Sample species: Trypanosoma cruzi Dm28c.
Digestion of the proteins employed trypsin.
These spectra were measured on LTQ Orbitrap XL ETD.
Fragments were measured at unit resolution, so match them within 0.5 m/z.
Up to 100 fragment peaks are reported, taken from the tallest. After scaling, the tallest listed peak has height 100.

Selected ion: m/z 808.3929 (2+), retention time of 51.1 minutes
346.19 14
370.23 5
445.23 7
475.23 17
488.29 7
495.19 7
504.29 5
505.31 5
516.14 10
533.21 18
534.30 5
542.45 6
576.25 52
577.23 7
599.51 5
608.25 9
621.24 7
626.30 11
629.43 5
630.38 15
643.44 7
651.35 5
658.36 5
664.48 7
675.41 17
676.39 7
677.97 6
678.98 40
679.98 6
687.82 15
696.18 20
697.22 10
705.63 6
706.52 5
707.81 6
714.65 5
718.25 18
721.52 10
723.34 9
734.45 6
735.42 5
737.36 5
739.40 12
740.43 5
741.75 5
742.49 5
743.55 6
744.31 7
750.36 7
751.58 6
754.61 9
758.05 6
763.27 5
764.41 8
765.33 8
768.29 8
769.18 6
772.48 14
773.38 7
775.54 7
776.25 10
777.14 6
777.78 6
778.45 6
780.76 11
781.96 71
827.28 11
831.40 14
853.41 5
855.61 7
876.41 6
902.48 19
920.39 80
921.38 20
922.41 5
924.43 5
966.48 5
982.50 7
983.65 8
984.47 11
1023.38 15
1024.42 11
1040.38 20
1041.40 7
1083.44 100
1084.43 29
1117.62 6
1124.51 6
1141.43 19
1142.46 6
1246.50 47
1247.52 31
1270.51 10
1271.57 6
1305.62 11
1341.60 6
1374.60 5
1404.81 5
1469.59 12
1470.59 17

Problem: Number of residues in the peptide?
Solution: Peptide length = 14 residues.

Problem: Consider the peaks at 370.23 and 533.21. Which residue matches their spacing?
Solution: Difference 162.98, in line with tyrosine (Y) (residue mass 163.06).

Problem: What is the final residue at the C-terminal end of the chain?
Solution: K, that is, lysine.

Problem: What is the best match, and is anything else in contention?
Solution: GLAQYYMNVTEAQK
Estimated probability: 99%
Also possible: nothing close

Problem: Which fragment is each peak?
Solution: 1083.44 is y9, 920.39 is y8, 576.25 is y5, 1246.50 is y10, 678.98 is y11-H2O(2+), 1247.52 is y10+i, 1084.43 is y9+i, 696.18 is b6, 921.38 is y8+i, 1040.38 is b9, 1141.43 is b10, 533.21 is b5, 475.23 is y4, 675.41 is y6, 687.82 is y11(2+), 1023.38 is b9-NH3, 346.19 is y3, 1469.59 is b13, 827.28 is b7, 1024.42 is b9-NH3+i, 516.14 is b5-NH3, 1270.51 is b11, 697.22 is b6+i, 723.34 is y12(2+), 1041.40 is b9+i, 577.23 is y5+i, 676.39 is y6+i, 1271.57 is b11+i, 1142.46 is b10+i, 1341.60 is b12, 1124.51 is b10-NH3, 1374.60 is y11, 370.23 is b4, 658.36 is y6-NH3, 924.43 is b8-NH3, 534.30 is b5+i

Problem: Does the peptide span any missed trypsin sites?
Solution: None.

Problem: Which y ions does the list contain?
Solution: y3, y4, y5, y6, y8, y9, y10, y11 and y12.